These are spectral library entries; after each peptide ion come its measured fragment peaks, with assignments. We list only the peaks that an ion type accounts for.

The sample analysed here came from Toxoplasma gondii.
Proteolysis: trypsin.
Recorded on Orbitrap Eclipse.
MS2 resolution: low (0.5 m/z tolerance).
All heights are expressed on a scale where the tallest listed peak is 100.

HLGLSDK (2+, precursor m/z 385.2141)
86.1 64 immonium L/I
129.1 100 y1-H2O
147.2 74 y1
223.2 79 a2
251.2 67 b2
262.1 32 y2
280.2 27 a3
290.2 16 b3-H2O
308.2 22 b3
349.2 41 y3
421.3 15 b4
462.3 14 y4
519.4 29 y5
632.4 27 y6
Certainty: firm, 99%